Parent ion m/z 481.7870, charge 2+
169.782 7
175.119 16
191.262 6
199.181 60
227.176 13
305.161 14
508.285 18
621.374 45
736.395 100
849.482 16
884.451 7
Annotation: 175.119 is y1 +R; 508.285 is y4 +SVF; 621.374 is y5 +L; 736.395 is y6 +D; 849.482 is y7 +L; 227.176 is b2 +LL; 305.161 is y2-NH3; 199.181 is a2
Sequence: LLDLSVFR, confident, 99%
Calculated mass: 961.5597 Da
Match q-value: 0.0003
Protein match: Monocarboxylate transporter 4 (SLC16A3, O15427)
Location: 217-224
Precursor neutral mass: 961.559 Da
Stretches of unproven order: S5-F7

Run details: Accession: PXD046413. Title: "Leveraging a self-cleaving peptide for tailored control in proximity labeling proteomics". Organism(s): Homo sapiens. Conditions of this sample: material: cells; extract: streptavidin pull-down of biotinylated proteins. enzyme=trypsin. Spectra from Q Exactive HF. Where isotope peaks gave a fragment's charge, it was converted to its singly charged m/z.